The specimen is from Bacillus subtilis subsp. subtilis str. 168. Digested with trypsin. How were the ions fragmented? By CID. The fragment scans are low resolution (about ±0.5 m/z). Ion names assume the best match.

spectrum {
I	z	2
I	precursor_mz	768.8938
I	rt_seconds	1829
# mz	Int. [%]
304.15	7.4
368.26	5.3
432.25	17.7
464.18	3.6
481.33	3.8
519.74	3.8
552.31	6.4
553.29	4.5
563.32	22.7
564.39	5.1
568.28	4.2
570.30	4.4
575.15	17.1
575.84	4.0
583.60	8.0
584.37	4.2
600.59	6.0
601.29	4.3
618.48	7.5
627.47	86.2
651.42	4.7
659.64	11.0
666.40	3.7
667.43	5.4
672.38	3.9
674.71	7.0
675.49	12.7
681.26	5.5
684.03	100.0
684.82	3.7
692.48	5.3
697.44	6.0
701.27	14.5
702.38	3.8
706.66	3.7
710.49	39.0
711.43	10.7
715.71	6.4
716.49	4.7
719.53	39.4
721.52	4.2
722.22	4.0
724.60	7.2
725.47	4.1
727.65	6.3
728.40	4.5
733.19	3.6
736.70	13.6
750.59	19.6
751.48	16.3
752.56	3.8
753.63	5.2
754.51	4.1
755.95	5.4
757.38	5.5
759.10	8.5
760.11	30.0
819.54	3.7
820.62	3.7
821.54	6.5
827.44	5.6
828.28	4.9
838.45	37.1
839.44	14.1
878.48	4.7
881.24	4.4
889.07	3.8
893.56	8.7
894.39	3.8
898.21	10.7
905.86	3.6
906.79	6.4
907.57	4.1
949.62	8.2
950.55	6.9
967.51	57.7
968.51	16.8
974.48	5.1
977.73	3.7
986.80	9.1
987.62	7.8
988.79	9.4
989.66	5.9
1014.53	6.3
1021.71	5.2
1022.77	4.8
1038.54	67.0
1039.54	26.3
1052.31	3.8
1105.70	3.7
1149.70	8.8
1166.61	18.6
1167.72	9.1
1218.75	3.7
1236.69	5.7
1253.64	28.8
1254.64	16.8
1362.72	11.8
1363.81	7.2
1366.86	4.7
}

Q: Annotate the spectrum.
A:
- y2, 304.15
- y3, 432.25
- b5-H2O, 481.33
- b6-H2O, 552.31
- y4, 563.32
- y4 M+1, 564.39
- b6, 570.30
- y10++, 627.47
- y11++, 684.03
- y5-H2O, 692.48
- y5, 710.49
- y5 M+1, 711.43
- y12++, 719.53
- precursor-H2O++, 760.11
- b8, 827.44
- y6, 838.45
- y6 M+1, 839.44
- y7, 967.51
- y7 M+1, 968.51
- b9, 974.48
- y8, 1038.54
- y8 M+1, 1039.54
- b10, 1105.70
- y9, 1166.61
- y9 M+1, 1167.72
- y10-NH3, 1236.69
- y10, 1253.64
- y10 M+1, 1254.64
- b12, 1362.72
- b12 M+1, 1363.81

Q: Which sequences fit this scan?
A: VALSQAEQFMKER (0.99)

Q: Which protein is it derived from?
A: Bifunctional protein GlmU (glmU, P14192), residues 231 to 243.